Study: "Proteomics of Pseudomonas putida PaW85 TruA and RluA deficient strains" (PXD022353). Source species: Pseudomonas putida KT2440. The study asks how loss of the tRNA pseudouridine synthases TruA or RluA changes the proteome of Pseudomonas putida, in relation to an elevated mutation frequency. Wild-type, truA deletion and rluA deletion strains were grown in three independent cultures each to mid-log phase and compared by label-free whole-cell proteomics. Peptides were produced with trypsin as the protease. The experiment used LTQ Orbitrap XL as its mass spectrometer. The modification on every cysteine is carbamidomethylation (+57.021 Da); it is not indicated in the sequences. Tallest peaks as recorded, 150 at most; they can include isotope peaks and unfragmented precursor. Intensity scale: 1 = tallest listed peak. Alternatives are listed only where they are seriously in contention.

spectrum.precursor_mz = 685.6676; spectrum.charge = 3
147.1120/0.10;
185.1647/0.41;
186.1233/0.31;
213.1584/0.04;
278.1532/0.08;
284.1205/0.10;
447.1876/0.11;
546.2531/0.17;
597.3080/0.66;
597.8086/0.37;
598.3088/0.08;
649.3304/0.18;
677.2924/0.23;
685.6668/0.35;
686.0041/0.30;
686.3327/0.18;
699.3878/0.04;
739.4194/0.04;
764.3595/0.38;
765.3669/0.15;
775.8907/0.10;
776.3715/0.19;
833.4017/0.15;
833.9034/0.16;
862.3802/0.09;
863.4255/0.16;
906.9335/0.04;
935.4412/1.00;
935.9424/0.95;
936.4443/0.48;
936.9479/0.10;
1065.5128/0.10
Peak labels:
y1 147.1120
y2 278.1532
y9++ 597.3080
y12++ 775.8907
y13++ 833.4017
y14++ 906.9335
y15++ 935.4412
b2 186.1233
precursor+++ 685.6668
y9++ isotope 597.8086
y9++ 2nd isotope 598.3088
precursor+++ isotope 686.0041
precursor+++ 2nd isotope 686.3327
y13++ isotope 833.9034
y15++ isotope 935.9424
y15++ 2nd isotope 936.4443
y15++ 3rd isotope 936.9479
Best hit: GKGFDLEDFRDQLQQMK
Certainty: 0.90
Modifications: none; Molecular formula: C89H139N25O29S; Share of listed intensity explained: 69%; Bonds covered: 7 of 16; Source protein: Signal recognition particle protein (ffh, Q88MV7); Taxon: Pseudomonas putida; Measured neutral mass: 2053.981 Da